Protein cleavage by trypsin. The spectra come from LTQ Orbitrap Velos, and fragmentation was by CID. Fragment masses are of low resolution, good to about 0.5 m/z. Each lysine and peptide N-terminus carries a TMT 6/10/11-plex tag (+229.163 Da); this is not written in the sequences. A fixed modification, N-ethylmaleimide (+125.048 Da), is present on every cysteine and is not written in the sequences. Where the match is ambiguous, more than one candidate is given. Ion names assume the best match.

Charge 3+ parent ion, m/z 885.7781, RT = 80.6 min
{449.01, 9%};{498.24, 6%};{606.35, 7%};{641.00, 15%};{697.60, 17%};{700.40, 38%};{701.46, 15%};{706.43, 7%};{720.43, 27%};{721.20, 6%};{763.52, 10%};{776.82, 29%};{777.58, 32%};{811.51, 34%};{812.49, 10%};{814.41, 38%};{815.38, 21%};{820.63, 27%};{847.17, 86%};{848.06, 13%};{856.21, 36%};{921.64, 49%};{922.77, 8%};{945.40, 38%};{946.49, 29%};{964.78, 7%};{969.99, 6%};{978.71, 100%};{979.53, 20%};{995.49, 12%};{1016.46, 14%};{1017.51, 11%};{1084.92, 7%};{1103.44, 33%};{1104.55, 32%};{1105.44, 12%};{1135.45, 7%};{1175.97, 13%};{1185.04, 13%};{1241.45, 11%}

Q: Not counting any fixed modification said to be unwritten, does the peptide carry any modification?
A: None.

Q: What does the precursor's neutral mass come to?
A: Subtract 1.00728 from the m/z and multiply the result by 3: 2654.312 Da.

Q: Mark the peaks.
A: y6 = 700.40; y7 +N = 814.41; y8 +M = 945.40; y9 +A = 1016.46; y10 +S = 1103.44; b6^2 = 449.01; b7 +V = 995.49; b7^2 = 498.24; b9^2 +TD = 606.35; b10^2 +C = 720.43; b11^2 +I = 776.82; b12^2 +S = 820.63; b13^2 +A = 856.21; b14^2 +M = 921.64; b15^2 +N = 978.71; b17^2 +PD = 1084.92; b18^2 +T = 1135.45; b19^2 +V = 1185.04; b20^2 +L = 1241.45; b12-H2O^2 = 811.51; b19-NH3^2 or b19-H2O^2 = 1175.97; y6+i = 701.46; y7+i = 815.38; y8+i = 946.49; y9+i = 1017.51

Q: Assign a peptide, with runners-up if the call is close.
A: SHSNQLVTDCISAMNPDTVLR
P(correct): 0.99

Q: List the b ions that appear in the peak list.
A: b6, b7, b9, b10, b11, b12, b13, b14, b15, b17, b18, b19 and b20.

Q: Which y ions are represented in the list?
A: y6, y7, y8, y9 and y10.

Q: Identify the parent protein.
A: 3'(2'),5'-bisphosphate nucleotidase 1 (Bpnt1, Q9Z0S1), residues 197 to 217.